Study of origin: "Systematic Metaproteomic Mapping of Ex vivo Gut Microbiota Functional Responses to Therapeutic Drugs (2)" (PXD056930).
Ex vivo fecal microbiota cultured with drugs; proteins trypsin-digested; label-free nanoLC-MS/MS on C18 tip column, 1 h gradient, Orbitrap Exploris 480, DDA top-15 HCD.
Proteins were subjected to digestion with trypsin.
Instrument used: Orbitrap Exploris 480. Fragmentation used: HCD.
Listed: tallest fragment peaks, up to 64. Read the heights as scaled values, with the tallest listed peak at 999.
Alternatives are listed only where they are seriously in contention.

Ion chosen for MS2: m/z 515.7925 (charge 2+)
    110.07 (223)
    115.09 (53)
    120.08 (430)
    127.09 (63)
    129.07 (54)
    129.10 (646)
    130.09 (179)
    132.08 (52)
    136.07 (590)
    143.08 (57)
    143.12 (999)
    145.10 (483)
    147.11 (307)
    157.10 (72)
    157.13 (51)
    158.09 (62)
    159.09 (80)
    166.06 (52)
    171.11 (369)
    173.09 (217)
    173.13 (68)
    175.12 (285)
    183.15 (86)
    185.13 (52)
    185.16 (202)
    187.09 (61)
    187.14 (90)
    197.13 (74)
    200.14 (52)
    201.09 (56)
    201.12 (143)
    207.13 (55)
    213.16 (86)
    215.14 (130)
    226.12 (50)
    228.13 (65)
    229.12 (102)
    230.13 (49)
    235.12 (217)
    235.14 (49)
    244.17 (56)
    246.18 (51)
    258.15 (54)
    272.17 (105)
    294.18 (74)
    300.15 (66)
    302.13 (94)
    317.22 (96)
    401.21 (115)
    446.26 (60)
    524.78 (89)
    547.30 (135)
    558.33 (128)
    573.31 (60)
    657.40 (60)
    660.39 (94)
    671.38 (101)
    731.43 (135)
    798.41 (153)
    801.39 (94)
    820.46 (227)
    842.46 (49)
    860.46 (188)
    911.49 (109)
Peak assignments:
147.11: y1
246.18: y2
317.22: y3
446.26: y4
547.30: y5
660.39: y6
731.43: y7
860.46: y8
171.11: b2
300.15: b3
129.10: y1-18
130.09: y1-17
842.46: y8-18
143.12: a2
302.13: int(TEA)
What it could be: {"GIEALTEAVK": "99%"}
Modified residues: none
Bond coverage: 8 of 9
Precursor neutral mass: 1029.570 Da